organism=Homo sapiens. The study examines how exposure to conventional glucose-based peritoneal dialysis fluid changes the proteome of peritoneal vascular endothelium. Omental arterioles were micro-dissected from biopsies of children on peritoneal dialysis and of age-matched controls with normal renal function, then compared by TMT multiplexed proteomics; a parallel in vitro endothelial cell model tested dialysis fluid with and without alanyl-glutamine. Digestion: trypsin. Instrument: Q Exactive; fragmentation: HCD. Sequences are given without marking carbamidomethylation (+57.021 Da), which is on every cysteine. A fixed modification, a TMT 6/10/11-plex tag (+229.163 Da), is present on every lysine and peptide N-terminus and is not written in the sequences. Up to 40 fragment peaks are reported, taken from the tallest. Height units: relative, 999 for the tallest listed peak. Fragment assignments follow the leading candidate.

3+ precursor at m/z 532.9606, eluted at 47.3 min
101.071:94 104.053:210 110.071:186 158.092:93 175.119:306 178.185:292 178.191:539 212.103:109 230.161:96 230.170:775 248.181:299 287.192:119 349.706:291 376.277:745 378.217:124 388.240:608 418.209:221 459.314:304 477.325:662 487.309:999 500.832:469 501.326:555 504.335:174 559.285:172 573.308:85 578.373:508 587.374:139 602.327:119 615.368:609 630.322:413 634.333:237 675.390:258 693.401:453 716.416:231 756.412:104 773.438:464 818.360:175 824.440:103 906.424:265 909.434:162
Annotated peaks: y1 +K = 376.277 | y2 +T = 477.325 | y3 +T = 578.373 | y4 +D = 693.401 | y5 +M = 824.440 | b1 +G = 287.192 | b2 +T = 388.240 | b3 +V = 487.309 | b4 +Q = 615.368 | b5 +T = 716.416 | b6 +G = 773.438 | y2-H2O++ = 230.161 | y4-H2O = 675.390 | b6-NH3 = 756.412 | a3 = 459.314 | a4 = 587.374 | imm. Q = 101.071 | imm. M = 104.053 | whole tag = 230.170
Assignment: GTVQTGMDTTK
Conf.: firm
Monoisotopic mass: 1595.8595 Da
Precursor mass error: +0.3 ppm
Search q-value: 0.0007
Protein: Perilipin-4 (PLIN4, Q96Q06)
Taxon: Homo sapiens
Observed mass: 1595.860 Da